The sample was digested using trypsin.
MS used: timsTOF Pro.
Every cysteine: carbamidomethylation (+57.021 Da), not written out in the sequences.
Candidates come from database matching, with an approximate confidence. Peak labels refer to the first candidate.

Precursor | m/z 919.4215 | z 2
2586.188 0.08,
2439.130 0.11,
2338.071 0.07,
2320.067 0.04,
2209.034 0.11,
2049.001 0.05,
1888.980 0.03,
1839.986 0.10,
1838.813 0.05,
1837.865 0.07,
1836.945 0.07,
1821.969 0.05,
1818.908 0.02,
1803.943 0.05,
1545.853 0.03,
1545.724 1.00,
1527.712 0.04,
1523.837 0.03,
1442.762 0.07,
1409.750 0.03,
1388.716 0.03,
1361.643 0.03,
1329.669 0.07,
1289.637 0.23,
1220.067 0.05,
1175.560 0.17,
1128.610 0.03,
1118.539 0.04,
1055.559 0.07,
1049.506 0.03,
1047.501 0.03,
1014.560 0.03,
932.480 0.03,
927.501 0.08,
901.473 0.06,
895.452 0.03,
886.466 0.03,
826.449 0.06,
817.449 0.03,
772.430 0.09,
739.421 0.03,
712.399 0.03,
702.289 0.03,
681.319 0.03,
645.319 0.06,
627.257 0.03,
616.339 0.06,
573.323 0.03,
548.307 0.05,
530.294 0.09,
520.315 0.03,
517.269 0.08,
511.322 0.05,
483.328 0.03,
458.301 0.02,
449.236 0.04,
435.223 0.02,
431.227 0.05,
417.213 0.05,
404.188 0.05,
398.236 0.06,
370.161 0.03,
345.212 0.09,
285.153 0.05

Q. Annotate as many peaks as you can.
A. 345.212 is y_3; 458.301 is y_4; 573.323 is y_5; 681.319 is y_12++; 702.289 is b_6-H2O; 817.449 is y_7; 932.480 is y_8; 1047.501 is y_9; 1118.539 is y_10; 1175.560 is y_11; 1361.643 is y_12; 1527.712 is y_14-H2O; 1545.724 is y_14

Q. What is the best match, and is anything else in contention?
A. EYPSWGADDLMDLPTK - very high
Likely co-fragmented peptide: AVFTECCDYSLELLQTSSGHVLAR [z=3] - 739.421 is y_7; 826.449 is y_8; 927.501 is y_9; 1055.559 is y_10; 1888.980 is y_17; 2049.001 is y_18; 2209.034 is y_19; 2338.071 is y_20; 2439.130 is y_21; 2586.188 is y_22